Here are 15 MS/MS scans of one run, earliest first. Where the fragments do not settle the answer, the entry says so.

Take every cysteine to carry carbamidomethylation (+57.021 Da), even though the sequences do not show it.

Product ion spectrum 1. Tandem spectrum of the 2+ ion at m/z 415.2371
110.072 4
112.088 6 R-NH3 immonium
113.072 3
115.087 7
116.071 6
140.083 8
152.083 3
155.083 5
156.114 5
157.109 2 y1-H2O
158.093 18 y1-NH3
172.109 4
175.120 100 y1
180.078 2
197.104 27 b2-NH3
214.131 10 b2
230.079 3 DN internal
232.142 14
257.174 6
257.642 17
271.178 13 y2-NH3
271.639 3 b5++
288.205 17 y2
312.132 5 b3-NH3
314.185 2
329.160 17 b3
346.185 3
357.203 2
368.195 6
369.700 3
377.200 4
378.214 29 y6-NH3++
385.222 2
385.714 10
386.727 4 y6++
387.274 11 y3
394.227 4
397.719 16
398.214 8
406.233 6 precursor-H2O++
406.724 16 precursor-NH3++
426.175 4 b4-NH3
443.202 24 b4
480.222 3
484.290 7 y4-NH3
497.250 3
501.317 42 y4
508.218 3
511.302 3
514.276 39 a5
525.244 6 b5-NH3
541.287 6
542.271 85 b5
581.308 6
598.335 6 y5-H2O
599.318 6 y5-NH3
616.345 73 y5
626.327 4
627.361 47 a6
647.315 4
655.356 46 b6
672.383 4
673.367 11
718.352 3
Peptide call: GRDNVIR
Assignment confidence: 99%
Other candidates: none
Mods: none
Chemical formula: C33H60N14O11
Calculated monoisotopic mass: 828.4566 Da
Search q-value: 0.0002
Protein's organism: Rhizobium etli

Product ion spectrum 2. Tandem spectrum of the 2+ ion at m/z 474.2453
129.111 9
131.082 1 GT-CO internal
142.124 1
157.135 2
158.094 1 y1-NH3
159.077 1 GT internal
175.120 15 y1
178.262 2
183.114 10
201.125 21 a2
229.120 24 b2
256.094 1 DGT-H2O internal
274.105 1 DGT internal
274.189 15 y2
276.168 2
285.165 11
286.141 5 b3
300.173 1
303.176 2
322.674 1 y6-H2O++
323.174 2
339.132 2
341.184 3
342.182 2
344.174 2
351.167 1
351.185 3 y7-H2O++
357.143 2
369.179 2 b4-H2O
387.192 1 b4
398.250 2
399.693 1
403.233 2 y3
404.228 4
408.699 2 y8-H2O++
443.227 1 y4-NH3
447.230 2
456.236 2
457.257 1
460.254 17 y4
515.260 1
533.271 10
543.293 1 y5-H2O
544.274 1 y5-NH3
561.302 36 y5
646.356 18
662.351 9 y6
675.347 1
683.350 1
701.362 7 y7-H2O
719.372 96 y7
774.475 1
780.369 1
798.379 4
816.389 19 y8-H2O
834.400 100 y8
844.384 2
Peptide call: IDGTTGEVR
Assignment confidence: 99%
Other candidates: none
Mods: none
Chemical formula: C38H66N12O16
Calculated monoisotopic mass: 946.4720 Da
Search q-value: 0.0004
Protein's organism: Rhizobium etli

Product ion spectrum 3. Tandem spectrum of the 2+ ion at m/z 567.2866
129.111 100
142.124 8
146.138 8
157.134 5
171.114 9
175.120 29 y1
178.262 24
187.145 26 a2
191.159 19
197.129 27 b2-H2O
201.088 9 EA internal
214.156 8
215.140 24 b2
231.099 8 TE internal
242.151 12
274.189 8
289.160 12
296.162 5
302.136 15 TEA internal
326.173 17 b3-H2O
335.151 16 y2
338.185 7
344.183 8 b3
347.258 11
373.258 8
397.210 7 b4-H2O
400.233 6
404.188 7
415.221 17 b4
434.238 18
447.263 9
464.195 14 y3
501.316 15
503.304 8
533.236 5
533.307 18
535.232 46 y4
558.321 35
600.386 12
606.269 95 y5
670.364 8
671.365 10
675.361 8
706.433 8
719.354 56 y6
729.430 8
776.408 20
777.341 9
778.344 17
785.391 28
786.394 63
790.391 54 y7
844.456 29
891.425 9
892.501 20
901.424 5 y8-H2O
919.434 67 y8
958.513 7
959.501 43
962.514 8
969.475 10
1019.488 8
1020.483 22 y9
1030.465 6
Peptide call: LTEALAAECR
Assignment confidence: 99%
Other candidates: none
Mods: only the fixed ones
Chemical formula: C46H80N14O17S
Calculated monoisotopic mass: 1132.5547 Da
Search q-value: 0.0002
Protein's organism: Rhizobium etli

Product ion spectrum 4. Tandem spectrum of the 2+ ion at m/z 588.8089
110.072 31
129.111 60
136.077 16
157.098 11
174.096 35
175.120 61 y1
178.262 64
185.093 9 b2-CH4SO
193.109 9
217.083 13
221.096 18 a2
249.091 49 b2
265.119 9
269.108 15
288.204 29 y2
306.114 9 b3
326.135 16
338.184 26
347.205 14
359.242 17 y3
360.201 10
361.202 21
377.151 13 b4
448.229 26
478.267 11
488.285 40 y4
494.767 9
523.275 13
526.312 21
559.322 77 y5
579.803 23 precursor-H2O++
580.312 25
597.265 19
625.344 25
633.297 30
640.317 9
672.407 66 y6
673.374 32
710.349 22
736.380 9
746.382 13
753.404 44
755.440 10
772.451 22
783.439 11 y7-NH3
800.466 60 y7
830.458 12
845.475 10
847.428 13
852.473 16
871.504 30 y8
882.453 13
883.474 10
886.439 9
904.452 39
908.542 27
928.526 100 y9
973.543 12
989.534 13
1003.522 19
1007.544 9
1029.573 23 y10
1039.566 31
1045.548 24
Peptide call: M[Oxidation]TGAQLAEAIR
Assignment confidence: 99%
Other candidates: none
Mods: oxidation on M1
Chemical formula: C48H85N15O17S
Calculated monoisotopic mass: 1175.5969 Da
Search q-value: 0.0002
Protein's organism: Rhizobium etli

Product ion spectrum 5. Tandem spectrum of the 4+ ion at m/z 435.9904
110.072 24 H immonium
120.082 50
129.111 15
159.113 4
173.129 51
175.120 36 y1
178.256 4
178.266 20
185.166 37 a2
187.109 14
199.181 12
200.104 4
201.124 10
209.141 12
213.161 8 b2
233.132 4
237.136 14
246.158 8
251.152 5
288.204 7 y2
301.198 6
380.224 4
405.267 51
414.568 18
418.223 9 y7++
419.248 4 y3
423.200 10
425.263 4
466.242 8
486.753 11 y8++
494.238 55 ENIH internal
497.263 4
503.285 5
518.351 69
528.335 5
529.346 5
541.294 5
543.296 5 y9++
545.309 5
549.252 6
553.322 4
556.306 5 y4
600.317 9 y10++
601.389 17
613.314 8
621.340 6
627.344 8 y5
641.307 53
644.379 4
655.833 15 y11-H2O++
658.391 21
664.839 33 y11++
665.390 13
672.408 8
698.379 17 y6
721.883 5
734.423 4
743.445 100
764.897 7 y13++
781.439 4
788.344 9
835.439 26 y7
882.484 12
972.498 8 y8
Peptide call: LVSIENIHHAAHMLR
Assignment confidence: 99%
Other candidates: none
Mods: none
Chemical formula: C76H125N25O20S
Calculated monoisotopic mass: 1739.9253 Da
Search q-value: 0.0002
Protein's organism: Rhizobium etli

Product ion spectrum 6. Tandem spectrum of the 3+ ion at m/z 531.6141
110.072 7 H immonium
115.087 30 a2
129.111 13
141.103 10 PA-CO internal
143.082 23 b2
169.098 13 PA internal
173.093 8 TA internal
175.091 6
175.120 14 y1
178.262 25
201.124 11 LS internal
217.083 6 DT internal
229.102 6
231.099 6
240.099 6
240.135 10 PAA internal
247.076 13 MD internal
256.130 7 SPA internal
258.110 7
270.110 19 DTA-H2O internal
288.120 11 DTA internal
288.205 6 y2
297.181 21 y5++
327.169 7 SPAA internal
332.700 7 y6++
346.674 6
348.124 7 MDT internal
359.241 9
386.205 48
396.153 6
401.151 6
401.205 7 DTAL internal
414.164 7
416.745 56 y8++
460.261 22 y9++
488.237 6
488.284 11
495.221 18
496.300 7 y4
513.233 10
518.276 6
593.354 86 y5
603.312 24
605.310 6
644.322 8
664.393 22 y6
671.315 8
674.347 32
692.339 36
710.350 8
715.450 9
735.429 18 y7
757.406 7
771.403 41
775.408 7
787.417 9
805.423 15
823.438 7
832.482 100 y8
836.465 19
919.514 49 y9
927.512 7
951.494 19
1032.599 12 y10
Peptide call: AAMDTALSPAAPAHLR
Assignment confidence: 98%
Other candidates: none
Mods: none
Chemical formula: C68H113N21O21S
Calculated monoisotopic mass: 1591.8141 Da
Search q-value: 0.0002
Protein's organism: Rhizobium etli
Apparently also in the isolation window: EGIVHSSIPADELAR (3+, m/z 531.95): y3 359.241, y4 488.284, y5 603.312, y6 674.347, b7 710.350, y7 771.403, b8 823.438

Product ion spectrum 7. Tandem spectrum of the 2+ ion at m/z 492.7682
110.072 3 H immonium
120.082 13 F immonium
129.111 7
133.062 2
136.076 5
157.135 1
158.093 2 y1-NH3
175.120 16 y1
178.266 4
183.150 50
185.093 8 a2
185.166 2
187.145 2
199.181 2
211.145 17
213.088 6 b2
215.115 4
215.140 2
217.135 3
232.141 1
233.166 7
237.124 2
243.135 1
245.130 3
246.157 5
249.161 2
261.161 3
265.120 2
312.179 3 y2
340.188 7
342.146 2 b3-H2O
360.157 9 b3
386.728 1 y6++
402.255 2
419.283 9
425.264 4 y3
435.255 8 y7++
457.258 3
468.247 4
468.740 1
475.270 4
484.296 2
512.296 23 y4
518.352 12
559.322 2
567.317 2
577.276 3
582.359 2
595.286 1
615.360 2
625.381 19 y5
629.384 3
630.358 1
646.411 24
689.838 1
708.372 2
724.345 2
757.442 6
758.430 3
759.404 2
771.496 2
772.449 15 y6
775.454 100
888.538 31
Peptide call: DPFLSLHR
Assignment confidence: 99%
Other candidates: none
Mods: none
Chemical formula: C45H69N13O12
Calculated monoisotopic mass: 983.5189 Da
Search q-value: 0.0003
Protein's organism: Rhizobium etli

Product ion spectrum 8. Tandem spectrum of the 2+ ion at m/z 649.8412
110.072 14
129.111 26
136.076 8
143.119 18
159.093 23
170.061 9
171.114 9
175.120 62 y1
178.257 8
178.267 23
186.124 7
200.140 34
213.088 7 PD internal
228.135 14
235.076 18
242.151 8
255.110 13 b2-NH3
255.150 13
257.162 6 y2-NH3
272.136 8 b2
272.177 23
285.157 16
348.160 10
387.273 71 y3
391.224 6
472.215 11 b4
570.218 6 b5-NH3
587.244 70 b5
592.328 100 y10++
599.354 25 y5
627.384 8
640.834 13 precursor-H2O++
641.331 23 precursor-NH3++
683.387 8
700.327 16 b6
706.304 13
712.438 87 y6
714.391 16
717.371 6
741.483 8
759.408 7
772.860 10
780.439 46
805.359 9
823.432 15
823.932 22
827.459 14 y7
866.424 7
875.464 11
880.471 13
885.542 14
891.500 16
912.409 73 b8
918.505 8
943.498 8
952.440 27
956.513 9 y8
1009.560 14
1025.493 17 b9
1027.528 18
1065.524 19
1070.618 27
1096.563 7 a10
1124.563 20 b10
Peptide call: DRAEDIPDLVR
Assignment confidence: 99%
Other candidates: none
Mods: none
Chemical formula: C54H91N17O20
Calculated monoisotopic mass: 1297.6626 Da
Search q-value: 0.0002
Protein's organism: Rhizobium etli

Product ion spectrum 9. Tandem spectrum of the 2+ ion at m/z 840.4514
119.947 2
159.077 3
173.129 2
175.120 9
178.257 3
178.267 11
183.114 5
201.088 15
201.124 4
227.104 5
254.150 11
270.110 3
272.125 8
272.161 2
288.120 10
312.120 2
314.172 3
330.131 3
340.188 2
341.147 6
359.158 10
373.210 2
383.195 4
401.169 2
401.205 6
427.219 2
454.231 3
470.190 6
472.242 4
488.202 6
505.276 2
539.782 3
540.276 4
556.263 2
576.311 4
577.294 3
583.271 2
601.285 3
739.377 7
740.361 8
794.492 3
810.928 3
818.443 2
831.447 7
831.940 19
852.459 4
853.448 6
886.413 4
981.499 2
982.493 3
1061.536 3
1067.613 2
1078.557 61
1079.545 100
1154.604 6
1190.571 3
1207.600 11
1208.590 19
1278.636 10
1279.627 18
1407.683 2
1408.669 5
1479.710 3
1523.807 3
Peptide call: no confident match

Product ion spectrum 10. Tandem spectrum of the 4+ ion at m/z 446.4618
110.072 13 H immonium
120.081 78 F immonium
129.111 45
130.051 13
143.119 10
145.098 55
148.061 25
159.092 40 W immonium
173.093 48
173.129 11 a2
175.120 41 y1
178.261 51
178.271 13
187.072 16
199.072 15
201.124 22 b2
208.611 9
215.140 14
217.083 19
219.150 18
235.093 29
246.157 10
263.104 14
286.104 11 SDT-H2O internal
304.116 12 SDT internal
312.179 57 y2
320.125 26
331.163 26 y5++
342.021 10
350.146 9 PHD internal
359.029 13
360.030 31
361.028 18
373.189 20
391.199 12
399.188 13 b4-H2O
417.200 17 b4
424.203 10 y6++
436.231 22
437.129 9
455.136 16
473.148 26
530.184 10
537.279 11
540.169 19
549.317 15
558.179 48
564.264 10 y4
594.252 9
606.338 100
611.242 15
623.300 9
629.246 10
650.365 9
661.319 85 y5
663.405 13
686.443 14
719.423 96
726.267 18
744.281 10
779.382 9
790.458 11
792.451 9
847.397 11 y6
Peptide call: LSDTVASDFWPHDHR
Assignment confidence: 99%
Other candidates: none
Mods: none
Chemical formula: C79H111N23O25
Calculated monoisotopic mass: 1781.8121 Da
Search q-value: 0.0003
Protein's organism: Rhizobium etli

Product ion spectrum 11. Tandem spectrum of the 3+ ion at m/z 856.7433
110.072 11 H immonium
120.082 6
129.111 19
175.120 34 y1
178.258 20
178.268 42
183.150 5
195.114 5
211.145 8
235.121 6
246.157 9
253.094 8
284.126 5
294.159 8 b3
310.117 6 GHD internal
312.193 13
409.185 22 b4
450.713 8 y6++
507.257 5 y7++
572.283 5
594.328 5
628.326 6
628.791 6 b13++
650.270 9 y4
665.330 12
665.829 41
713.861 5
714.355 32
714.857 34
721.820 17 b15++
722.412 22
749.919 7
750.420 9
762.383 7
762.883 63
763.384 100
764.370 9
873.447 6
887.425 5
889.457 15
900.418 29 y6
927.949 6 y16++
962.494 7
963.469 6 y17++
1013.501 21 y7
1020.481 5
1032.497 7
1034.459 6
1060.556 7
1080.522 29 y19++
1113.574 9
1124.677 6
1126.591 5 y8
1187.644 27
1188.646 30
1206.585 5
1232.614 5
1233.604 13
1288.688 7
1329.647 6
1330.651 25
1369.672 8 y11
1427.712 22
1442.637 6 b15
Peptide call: VGHDPHALGDEAGADILHLCWER
Assignment confidence: 99%
Other candidates: none
Mods: only the fixed ones
Chemical formula: C111H166N34O35S
Calculated monoisotopic mass: 2567.1976 Da
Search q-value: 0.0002
Protein's organism: Rhizobium etli

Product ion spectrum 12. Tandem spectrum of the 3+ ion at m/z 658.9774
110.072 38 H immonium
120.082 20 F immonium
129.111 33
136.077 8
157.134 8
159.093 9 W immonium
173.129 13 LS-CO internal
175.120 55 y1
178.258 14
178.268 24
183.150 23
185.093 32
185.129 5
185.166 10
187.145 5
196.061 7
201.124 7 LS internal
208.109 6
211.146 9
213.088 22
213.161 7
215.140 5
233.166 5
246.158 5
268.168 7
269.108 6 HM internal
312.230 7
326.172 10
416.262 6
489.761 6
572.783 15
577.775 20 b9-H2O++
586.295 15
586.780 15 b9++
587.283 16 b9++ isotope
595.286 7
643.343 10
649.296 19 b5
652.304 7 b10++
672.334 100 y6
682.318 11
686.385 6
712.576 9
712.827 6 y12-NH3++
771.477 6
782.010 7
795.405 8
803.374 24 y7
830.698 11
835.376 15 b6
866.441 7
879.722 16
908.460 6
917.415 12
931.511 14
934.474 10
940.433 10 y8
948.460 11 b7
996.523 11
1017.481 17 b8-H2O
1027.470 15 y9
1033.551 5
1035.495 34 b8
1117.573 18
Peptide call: RTEFDWLSHMPGEVDR
Assignment confidence: 90%
Other candidates: none
Mods: none
Chemical formula: C86H127N25O27S
Calculated monoisotopic mass: 1973.9054 Da
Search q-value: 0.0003
Protein's organism: Rhizobium etli

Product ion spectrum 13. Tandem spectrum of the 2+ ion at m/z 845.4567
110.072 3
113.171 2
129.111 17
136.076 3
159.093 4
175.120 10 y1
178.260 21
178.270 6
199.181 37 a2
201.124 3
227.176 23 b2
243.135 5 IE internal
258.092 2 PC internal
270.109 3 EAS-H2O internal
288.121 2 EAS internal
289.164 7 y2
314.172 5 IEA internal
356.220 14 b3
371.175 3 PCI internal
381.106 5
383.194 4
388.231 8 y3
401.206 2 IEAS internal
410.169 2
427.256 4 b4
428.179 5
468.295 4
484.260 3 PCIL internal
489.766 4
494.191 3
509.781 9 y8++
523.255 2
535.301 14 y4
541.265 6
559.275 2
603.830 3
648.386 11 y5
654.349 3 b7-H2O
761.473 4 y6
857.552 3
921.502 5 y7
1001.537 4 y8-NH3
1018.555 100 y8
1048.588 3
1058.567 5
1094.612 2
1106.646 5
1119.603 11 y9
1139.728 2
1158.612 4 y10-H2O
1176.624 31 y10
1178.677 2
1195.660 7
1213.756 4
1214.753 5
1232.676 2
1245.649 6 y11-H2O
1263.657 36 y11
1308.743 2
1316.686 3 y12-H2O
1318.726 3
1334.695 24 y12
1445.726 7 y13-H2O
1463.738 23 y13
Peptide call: IIEASGTPCILFVNR
Assignment confidence: 99%
Other candidates: none
Mods: only the fixed ones
Chemical formula: C75H124N20O22S
Calculated monoisotopic mass: 1688.8920 Da
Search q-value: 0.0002
Protein's organism: Rhizobium etli

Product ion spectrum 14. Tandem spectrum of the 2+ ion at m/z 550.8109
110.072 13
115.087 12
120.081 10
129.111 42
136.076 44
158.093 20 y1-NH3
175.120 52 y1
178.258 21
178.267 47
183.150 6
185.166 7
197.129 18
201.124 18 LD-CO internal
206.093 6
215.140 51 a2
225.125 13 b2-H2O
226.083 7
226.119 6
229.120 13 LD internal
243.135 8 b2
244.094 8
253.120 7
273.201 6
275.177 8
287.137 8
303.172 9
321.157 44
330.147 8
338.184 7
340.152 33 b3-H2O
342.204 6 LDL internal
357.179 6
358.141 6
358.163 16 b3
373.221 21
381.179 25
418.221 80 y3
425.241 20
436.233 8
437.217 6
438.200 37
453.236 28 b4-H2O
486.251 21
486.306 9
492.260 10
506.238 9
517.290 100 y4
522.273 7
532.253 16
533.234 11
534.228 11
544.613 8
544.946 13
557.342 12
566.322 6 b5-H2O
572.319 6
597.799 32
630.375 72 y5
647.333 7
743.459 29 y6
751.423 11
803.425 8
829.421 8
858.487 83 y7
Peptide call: ELDLLVGWR
Assignment confidence: 99%
Other candidates: none
Mods: none
Chemical formula: C51H81N13O14
Calculated monoisotopic mass: 1099.6026 Da
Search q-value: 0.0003
Protein's organism: Rhizobium etli

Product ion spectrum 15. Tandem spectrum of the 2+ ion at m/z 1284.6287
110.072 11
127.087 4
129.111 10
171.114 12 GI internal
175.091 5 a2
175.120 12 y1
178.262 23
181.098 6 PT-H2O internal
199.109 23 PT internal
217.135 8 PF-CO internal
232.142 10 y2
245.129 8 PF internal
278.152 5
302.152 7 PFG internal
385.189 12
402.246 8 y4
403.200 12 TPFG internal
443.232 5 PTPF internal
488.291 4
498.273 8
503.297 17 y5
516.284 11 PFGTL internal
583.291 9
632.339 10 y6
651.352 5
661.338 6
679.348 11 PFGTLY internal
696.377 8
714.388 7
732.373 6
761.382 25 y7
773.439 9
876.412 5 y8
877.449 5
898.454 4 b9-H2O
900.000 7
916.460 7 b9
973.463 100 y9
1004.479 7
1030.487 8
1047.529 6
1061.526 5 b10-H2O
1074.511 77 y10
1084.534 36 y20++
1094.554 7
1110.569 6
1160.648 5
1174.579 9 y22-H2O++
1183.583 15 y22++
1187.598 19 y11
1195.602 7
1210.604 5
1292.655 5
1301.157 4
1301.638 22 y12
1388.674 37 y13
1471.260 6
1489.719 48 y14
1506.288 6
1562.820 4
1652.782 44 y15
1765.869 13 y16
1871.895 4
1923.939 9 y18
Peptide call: AMPTPFGTLYTSNITPDEETGIGR
Assignment confidence: 99%
Other candidates: none
Mods: none
Chemical formula: C112H174N28O39S
Calculated monoisotopic mass: 2567.2214 Da
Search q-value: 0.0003
Protein's organism: Rhizobium etli

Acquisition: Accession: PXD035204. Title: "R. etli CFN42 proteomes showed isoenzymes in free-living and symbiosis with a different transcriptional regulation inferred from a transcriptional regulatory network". The analysed material came from Rhizobium etli CFN 42. Comparative proteomics of Rhizobium etli CFN42 grown free-living for 6 h in ammonium-succinate minimal medium versus bacteroids isolated from Phaseolus vulgaris nodules at 18 days post-inoculation. Protein profiles were used to identify condition-specific isoenzymes and to infer transcriptional regulatory networks for each state. Sample details: strain: CFN42; material: bacteroids from root nodules; setting: symbiosis with Phaseolus vulgaris; time: 18 days post-inoculation. Digestion enzyme: trypsin. Mass spectrometer: LTQ. Fragmentation method: HCD.